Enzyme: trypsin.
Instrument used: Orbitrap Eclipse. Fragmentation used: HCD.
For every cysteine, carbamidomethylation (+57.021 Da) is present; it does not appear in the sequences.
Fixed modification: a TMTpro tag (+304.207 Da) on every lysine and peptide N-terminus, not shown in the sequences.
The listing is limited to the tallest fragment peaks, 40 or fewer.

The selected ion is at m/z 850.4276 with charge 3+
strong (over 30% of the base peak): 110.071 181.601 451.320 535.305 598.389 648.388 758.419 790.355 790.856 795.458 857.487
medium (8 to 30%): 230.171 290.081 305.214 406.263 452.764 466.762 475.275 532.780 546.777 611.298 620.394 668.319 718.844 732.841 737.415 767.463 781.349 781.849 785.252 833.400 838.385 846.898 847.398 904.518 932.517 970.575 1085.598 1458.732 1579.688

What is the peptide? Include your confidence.
TELFHCENEDLVCFK
Posterior probability: 99%

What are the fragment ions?
immonium H: 110.071
int. CE: 290.081
intact tag: 305.214
b1: 406.263
y1: 451.320
b5^2+: 466.762
b2: 535.305
b6^2+: 546.777
y2: 598.389
b7^2+: 611.298
a3: 620.394
b3: 648.388
b8^2+: 668.319
b9^2+: 732.841
y3: 758.419
a4: 767.463
b10-H2O^2+: 781.349
b10-NH3^2+: 781.849
b10^2+: 790.355
b10^2+ isotope: 790.856
b4: 795.458
b11-NH3^2+: 838.385
b11^2+: 846.898
b11^2+ isotope: 847.398
y4: 857.487
a5: 904.518
b5: 932.517
y5: 970.575
y6: 1085.598

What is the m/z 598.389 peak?
The peak at m/z 598.389 is y2: the last 2 residues (FK), charge 1+.